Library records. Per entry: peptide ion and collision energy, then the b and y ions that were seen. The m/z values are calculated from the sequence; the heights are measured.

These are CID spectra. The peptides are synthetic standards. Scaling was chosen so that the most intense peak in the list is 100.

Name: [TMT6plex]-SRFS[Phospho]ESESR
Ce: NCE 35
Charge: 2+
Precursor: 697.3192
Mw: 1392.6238
m/z          Abundance    ion
262.151      100.0        y2
304.138      10.0         y5 2+
317.202      5.0          b1
387.637      4.0          y6 2+
391.194      15.0         y3
394.189      7.0          b4 2+
458.710      18.0         b5 2+
461.171      16.0         y7 2+
473.303      29.0         b2
478.226      58.0         y4
502.226      7.0          b6 2+
539.222      23.0         y8 2+
566.747      21.0         b7 2+
607.268      65.0         y5
610.263      26.0         b8 2+
620.372      19.0         b3
774.267      16.0         y6
787.370      8.0          b4
916.413      48.0         b5
921.335      9.0          y7
1003.445     8.0          b6
1077.436     1.0          y8
1132.487     36.0         b7
1219.519     15.0         b8

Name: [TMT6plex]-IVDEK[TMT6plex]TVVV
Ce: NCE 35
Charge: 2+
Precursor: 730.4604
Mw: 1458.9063
m/z          Abundance    ion
343.254      9.0          b1
442.323      5.0          b2
522.329      5.0          b5 2+
557.350      39.0         b3
559.337      3.0          y8 2+
572.853      20.0         b6 2+
622.387      59.0         b7 2+
671.921      100.0        b8 2+
686.392      6.0          b4
774.529      6.0          y5
903.571      28.0         y6
1018.598     7.0          y7
1117.667     12.0         y8

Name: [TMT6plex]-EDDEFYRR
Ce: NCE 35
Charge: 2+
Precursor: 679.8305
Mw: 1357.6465
m/z          Abundance    ion
331.220      5.0          y2
359.213      15.0         b1
385.701      2.0          y5 2+
443.214      3.0          y6 2+
474.240      100.0        b2
494.283      1.0          y3
500.728      5.0          y7 2+
589.267      89.0         b3
592.775      43.0         b7 2+
641.352      24.0         y4
718.309      15.0         b4
770.394      63.0         y5
865.378      4.0          b5
885.421      58.0         y6
1000.448     9.0          y7
1028.441     5.0          b6
1184.542     70.0         b7

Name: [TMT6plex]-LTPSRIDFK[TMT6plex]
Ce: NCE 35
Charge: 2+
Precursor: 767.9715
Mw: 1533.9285
m/z          Abundance    ion
343.254      11.0         b1
376.276      9.0          y1
444.302      13.0         b2
497.798      2.0          y6 2+
506.803      17.0         b7 2+
523.344      100.0        y2
546.324      6.0          y7 2+
580.337      2.0          b8 2+
596.848      3.0          y8 2+
628.387      2.0          b4
638.371      6.0          y3
751.455      10.0         y4
784.488      4.0          b5
897.572      3.0          b6
907.556      1.0          y5
994.588      4.0          y6
1012.599     97.0         b7
1091.641     16.0         y7
1159.667     5.0          b8
1192.689     10.0         y8

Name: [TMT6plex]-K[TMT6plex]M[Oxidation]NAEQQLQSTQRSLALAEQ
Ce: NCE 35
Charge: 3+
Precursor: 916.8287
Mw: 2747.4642
m/z          Abundance    ion
347.156      3.8          y3
460.240      5.0          y4
524.797      5.0          b5 2+
531.277      3.8          y5
587.428      2.5          b1
588.826      6.2          b6 2+
644.361      3.8          y6
652.855      20.0         b7 2+
709.397      17.5         b8 2+
722.891      2.5          y13 2+
731.393      2.5          y7
734.464      2.5          b2
773.427      23.7         b9 2+
786.921      2.5          y14 2+
816.943      2.5          b10 2+
848.506      2.5          b3
867.466      3.8          b11 2+
887.495      6.2          y8
1009.546     11.3         b13 2+
1015.553     5.0          y9
1048.586     3.8          b5
1053.062     5.0          b14 2+
1109.604     43.8         b15 2+
1116.601     7.5          y10
1145.123     71.2         b16 2+
1176.645     1.3          b6
1201.665     100.0        b17 2+
1203.633     15.0         y11
1237.183     65.0         b18 2+
1301.705     48.7         b19 2+
1304.703     2.5          b7
1331.691     7.5          y12
1417.787     1.3          b8
1444.775     3.8          y13
1572.834     1.3          y14
1700.893     1.3          y15

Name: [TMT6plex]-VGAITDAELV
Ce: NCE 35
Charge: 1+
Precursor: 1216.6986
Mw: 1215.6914
m/z          Abundance    ion
386.260      5.0          b2
457.297      15.0         b3
570.381      17.0         b4
671.429      11.0         b5
786.456      98.0         b6
857.493      30.0         b7
986.536      100.0        b8
1099.620     93.0         b9

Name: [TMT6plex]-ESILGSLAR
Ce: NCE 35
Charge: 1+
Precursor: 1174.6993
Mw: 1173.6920
m/z          Abundance    ion
359.240      4.0          y3
446.272      12.0         y4
503.294      2.0          y5
559.329      18.0         b3
616.378      3.0          y6
672.413      24.0         b4
729.462      21.0         y7
816.466      100.0        b6
929.551      34.0         b7
1000.588     60.0         b8

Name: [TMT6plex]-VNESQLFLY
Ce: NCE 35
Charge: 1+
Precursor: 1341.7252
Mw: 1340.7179
m/z          Abundance    ion
443.282      3.0          b2
572.324      12.0         b3
659.356      9.0          b4
770.408      2.0          y6
787.415      44.0         b5
899.451      1.0          y7
900.499      69.0         b6
1047.567     100.0        b7
1160.651     97.0         b8

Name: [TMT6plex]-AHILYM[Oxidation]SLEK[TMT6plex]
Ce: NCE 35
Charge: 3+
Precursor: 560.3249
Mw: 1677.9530
m/z          Abundance    ion
276.179      7.0          b3 2+
301.207      1.0          b1
332.721      15.0         b4 2+
376.276      37.0         y1
414.252      38.0         b5 2+
426.739      8.0          y5 2+
438.266      13.0         b2
487.770      100.0        b6 2+
505.318      89.0         y2
508.270      23.0         y6 2+
531.286      33.0         b7 2+
564.812      9.0          y7 2+
587.828      12.0         b8 2+
618.402      24.0         y3
621.354      4.0          y8 2+
652.350      41.0         b9 2+
664.434      44.0         b4
689.884      1.0          y9 2+
705.434      53.0         y4
827.498      15.0         b5
852.470      9.0          y5
974.533      2.0          b6
1015.533     4.0          y6

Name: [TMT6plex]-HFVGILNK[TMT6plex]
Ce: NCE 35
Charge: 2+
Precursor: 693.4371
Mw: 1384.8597
m/z          Abundance    ion
358.747      6.0          y4 2+
367.229      53.0         b1
376.276      62.0         y1
490.319      36.0         y2
505.803      8.0          b7 2+
514.298      59.0         b2
603.403      54.0         y3
613.366      73.0         b3
670.387      35.0         b4
716.487      10.0         y4
773.508      100.0        y5
783.471      34.0         b5
872.577      80.0         y6
896.556      21.0         b6
1010.598     23.0         b7
1019.645     77.0         y7

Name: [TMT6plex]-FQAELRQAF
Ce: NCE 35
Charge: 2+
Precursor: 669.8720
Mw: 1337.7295
m/z          Abundance    ion
237.123      1.0          y2
365.182      1.0          y3
377.239      13.0         b1
382.208      2.0          y6 2+
417.727      3.0          y7 2+
481.756      9.0          y8 2+
487.785      33.0         b6 2+
505.297      28.0         b2
521.283      4.0          y4
551.814      15.0         b7 2+
576.334      12.0         b3
587.333      100.0        b8 2+
634.367      67.0         y5
705.377      71.0         b4
763.410      6.0          y6
818.461      15.0         b5
834.447      16.0         y7
962.505      14.0         y8
974.562      3.0          b6
1173.658     1.0          b8

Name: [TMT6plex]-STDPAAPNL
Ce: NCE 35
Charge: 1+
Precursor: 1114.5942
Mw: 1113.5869
m/z          Abundance    ion
343.198      2.0          y3
418.250      2.0          b2
533.277      81.0         b3
582.325      6.0          y6
630.330      2.0          b4
701.367      28.0         b5
772.404      100.0        b6
869.457      1.0          b7
983.500      8.0          b8

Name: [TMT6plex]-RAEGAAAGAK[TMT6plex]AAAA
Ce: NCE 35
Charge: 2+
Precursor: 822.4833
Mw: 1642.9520
m/z          Abundance    ion
386.271      8.0          b1
428.746      2.0          b7 2+
430.264      1.0          y8 2+
457.308      8.0          b2
586.351      28.0         b3
594.333      10.0         y12 2+
629.851      2.0          y13 2+
643.372      3.0          b4
660.424      6.0          y5
671.404      48.0         b10 2+
706.922      50.0         b11 2+
714.410      4.0          b5
731.461      3.0          y6
742.441      100.0        b12 2+
777.959      85.0         b13 2+
785.447      7.0          b6
788.483      15.0         y7
856.484      6.0          b7
859.520      8.0          y8
913.505      3.0          b8
930.557      5.0          y9
984.542      5.0          b9
1001.594     4.0          y10
1058.616     26.0         y11
1187.658     4.0          y12
1258.695     10.0         y13